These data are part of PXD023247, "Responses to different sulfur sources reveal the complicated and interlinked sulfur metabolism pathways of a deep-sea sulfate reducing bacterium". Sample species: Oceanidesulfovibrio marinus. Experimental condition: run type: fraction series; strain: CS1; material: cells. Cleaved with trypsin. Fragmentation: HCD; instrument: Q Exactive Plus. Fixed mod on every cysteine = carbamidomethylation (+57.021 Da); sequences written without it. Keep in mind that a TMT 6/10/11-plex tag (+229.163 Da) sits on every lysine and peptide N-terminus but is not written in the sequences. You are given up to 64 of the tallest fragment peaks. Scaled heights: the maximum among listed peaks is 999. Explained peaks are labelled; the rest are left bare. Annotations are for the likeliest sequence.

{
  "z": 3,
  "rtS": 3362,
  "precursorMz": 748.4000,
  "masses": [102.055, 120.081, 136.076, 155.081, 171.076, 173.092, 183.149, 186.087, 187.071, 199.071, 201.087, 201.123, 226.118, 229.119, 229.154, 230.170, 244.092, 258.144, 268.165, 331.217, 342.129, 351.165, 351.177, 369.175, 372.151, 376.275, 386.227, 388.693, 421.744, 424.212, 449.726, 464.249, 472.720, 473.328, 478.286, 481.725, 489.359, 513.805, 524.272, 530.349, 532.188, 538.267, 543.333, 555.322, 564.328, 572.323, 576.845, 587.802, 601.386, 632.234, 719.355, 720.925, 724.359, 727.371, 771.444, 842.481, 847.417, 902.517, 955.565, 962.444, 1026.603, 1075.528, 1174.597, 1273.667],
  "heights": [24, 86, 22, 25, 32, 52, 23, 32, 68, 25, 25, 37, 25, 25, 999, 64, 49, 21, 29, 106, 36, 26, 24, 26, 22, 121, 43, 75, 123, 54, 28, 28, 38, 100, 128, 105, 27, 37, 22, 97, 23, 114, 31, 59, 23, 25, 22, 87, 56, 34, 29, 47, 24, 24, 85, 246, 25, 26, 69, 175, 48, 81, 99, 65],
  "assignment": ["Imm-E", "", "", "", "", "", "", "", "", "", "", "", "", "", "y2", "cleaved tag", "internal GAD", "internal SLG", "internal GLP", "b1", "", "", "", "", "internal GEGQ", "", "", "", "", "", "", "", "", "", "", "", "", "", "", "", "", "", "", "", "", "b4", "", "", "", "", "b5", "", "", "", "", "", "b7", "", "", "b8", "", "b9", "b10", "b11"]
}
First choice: TPGSM[+15.9949]GADIVVGEGQSLGLPL
Confidence in the match: 0.90
Mods: oxidation on M5; Formula: C94[13C]4H164N23[15N]O33S; Error: +2.8 ppm; Intensity explained: 41%; Cleavages seen: 9 of 20; From protein: Probable glycine dehydrogenase (decarboxylating) subunit 1 (gcvPA, A0A6P1ZF21); Species: Oceanidesulfovibrio marinus; Precursor neutral mass: 2242.178 Da; Peptide ends: one end was not made by the enzyme; Order taken from the database: P2-S4, G6-A7, G12-L19, P20-L21